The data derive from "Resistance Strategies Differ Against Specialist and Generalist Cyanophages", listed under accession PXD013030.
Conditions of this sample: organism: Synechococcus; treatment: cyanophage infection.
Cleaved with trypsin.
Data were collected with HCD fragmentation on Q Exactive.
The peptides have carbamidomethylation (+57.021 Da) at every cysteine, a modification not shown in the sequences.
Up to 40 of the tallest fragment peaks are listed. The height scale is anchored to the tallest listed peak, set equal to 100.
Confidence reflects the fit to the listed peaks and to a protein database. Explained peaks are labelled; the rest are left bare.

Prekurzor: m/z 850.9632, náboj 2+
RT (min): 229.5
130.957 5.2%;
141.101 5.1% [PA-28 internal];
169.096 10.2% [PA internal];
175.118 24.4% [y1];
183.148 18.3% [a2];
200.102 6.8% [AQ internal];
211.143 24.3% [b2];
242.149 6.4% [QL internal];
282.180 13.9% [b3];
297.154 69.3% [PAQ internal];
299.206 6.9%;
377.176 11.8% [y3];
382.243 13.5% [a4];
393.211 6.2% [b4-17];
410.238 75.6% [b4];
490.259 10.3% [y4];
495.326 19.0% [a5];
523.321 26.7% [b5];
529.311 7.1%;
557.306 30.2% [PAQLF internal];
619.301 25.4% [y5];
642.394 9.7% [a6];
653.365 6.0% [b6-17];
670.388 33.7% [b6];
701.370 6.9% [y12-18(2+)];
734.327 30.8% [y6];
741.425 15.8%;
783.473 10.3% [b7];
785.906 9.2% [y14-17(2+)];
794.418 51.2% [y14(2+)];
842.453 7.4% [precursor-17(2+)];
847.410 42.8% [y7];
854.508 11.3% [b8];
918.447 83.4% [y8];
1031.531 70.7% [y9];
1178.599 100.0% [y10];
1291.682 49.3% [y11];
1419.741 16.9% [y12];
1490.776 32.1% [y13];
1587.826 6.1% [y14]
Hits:
  IPAQLFLALDELSDR, probability 99%
Modifications: none
Molecular formula: C77H125N19O24
Calculated monoisotopic mass: 1699.9145 Da
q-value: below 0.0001
Precursor neutral mass: 1699.912 Da